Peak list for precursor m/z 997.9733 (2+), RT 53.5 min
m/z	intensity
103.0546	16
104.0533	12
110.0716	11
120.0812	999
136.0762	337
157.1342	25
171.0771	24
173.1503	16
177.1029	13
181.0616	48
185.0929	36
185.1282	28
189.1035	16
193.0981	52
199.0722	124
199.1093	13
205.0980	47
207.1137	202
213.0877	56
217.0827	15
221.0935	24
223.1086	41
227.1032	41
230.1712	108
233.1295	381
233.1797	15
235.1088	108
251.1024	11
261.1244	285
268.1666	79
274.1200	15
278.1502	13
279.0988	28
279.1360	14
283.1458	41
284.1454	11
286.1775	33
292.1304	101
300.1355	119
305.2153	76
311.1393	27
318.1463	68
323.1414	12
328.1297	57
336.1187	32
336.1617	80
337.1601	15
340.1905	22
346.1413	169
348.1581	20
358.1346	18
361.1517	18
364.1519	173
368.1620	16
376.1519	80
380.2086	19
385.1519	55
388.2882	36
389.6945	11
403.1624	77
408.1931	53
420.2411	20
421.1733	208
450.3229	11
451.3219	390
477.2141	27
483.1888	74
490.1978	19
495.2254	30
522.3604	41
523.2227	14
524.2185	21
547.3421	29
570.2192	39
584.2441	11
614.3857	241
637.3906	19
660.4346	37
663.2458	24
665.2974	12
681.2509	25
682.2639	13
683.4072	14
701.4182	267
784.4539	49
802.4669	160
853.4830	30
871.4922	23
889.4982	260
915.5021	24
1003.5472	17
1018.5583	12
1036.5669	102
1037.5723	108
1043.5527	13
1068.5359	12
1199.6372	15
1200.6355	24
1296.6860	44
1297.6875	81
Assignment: (ac)-SSFGYDPYFSTSYK(tmtpro)
Est. probability: 99%
PTMs: acetylation on the N-terminus and a TMTpro tag on K14
Molecular formula: C88[13C]7H128N16[15N]2O29
Monoisotopic mass: 1993.9270 Da
Error: +2.5 ppm
Explained intensity: 78%
Backbone bonds with an ion: 11 of 13
Organism: Mus musculus
Stretches of unproven order: S1-S2, Y5-D6
Labelled peaks:
- imm F, 120.08
- imm Y, 136.08
- int. FG-CO, 177.10
- int. DP-CO, 185.09
- int. GY-CO, 193.10
- b2-H2O, 199.07
- int. FG, 205.10
- int. SF-CO, 207.11
- int. DP, 213.09
- b2, 217.08
- int. GY, 221.09
- int. SY-CO, 223.11
- int. PY-CO, 233.13
- int. SF, 235.11
- int. SY, 251.10
- int. PY, 261.12
- int. SFG-H2O, 274.12
- int. YD, 279.10
- int. YF-CO, 283.15
- int. SFG, 292.13
- intact tag, 305.22
- int. YF, 311.14
- int. GYD, 336.12
- b3-H2O, 346.14
- b3, 364.15
- int. FGY, 368.16
- int. YDP, 376.15
- b4-H2O, 403.16
- int. PYF, 408.19
- b4, 421.17
- y1, 451.32
- int. FGYD, 483.19
- int. PYFS, 495.23
- int. DPYF, 523.22
- y2, 614.39
- b6-H2O, 681.25
- y3-H2O, 683.41
- y3, 701.42
- y4-H2O, 784.45
- y4, 802.47
- y5-H2O, 871.49
- y5, 889.50
- y6-H2O, 1018.56
- y6, 1036.57
- y6 M+1, 1037.57
- y7, 1199.64
- y8, 1296.69

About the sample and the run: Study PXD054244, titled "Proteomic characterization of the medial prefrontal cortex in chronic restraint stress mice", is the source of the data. Organism of origin: Mus musculus. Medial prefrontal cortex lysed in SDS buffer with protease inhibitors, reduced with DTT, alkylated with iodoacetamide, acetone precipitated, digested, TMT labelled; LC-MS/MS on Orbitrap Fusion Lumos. Sample details: material: medial prefrontal cortex. Proteins were proteolysed with trypsin. The spectra were recorded on Orbitrap Fusion Lumos.